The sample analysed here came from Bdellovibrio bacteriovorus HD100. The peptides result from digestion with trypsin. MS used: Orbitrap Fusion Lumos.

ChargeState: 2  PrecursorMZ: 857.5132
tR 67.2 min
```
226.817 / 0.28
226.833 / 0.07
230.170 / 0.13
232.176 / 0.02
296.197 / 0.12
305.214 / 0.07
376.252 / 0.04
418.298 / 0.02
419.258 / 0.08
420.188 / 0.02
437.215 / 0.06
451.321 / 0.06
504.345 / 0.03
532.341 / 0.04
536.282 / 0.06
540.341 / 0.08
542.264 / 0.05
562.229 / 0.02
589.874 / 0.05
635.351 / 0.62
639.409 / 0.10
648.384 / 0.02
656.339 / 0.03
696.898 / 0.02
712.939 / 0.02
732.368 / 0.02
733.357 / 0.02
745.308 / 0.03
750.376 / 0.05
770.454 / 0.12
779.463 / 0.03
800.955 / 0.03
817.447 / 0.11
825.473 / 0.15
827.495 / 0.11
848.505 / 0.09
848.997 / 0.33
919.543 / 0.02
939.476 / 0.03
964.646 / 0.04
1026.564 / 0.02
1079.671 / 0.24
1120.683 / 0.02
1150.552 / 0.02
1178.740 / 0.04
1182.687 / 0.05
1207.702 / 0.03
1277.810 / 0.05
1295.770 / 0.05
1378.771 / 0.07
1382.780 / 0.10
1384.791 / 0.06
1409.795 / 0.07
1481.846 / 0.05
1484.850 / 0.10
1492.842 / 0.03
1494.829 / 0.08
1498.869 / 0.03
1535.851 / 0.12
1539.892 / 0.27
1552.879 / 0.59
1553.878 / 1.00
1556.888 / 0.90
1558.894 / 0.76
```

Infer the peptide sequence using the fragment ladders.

The neutral mass of the precursor (m/z 857.5132, 2+) is 1713.012 Da.

y series read C-terminus first; origin at water plus a proton (19.018):
y? 437.215: +418.197 = a gap, left open
y? 536.282: +99.067 = V
y? 635.351: +99.069 = V
y? 750.376: +115.025 = D
y? 1182.687: +432.311 = K(+304.21)
y? 1295.770: +113.083 = L/I
Difference between MH+ and the last y ion: 418.25 = N with the terminal +304.21

The b series is read from the N-terminus and starts from a proton (1.007):
b1 419.258: +418.251 = N with the terminal +304.21
b2 532.341: +113.083 = L/I
b3 964.646: +432.305 = K(+304.21)
b4 1079.671: +115.025 = D
b5 1178.740: +99.069 = V
b6 1277.810: +99.070 = V
b8 1539.892: +262.082 = tentatively D + F, or D + M(+15.99), or M + M, order unknown
Final b -> MH+ less water: 156.12 = R

Partial sequence: [TMTpro]-NLK[TMTpro]DVV[gap 262.082]R. L stands for leucine or isoleucine, which have the same mass.

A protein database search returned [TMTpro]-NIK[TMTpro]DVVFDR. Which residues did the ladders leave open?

- FD: calculated 262.095, observed 262.082
Total: 1713.007 Da calculated, 1713.012 Da from the precursor.

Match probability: 0.99
Assignments:
305.214,whole tag
419.258,b1
420.188,y3-NH3
437.215,y3
504.345,a2
532.341,b2
536.282,y4
540.341,b4++
589.874,b5++
635.351,y5
639.409,b6++
648.384,y8++
712.939,b7++
732.368,y6-H2O
733.357,y6-NH3
750.376,y6
770.454,b8++
848.505,parent-H2O++
848.997,parent-NH3++
964.646,b3
1079.671,b4
1178.740,b5
1182.687,y7
1277.810,b6
1295.770,y8
1539.892,b8